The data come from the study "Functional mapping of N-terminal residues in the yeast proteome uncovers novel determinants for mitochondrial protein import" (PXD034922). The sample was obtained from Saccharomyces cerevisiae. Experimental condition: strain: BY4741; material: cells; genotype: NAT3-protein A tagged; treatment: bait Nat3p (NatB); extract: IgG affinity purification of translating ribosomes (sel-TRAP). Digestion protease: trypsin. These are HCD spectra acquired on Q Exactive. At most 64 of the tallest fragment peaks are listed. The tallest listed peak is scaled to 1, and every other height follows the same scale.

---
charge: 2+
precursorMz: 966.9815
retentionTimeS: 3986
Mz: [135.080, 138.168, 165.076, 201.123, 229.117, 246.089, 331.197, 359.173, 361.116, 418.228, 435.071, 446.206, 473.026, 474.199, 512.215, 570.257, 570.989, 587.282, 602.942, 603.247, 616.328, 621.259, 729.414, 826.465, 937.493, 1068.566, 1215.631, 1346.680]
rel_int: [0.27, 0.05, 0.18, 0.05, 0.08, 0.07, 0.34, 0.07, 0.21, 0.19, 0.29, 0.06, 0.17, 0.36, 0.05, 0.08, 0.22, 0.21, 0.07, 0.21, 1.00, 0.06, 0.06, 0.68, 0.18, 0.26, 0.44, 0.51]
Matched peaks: {"616.328": "y_6", "826.465": "y_8", "1346.680": "y_12", "1215.631": "y_11", "474.199": "b_4", "331.197": "y_3", "1068.566": "y_10", "587.282": "b_5", "361.116": "internal DMN", "418.228": "y_4", "937.493": "y_9-NH3", "229.117": "b_2", "570.257": "b_5-NH3", "359.173": "internal MNL", "246.089": "internal MN", "446.206": "a_4", "729.414": "y_7", "201.123": "a_2"}
Assignment: IDMNLMFNQPLPTSPSK
Confidence in the match: confident, 99%
PTMs: none
Chemical formula: C85H137N21O26S2
Monoisotopic mass: 1931.9485 Da
Matched intensity: 76%
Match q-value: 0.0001
Species: Saccharomyces cerevisiae
Observed mass: 1931.948 Da
Stretches of unproven order: I1-D2, M3-N4, N8-Q9, P12-T13, P15-K17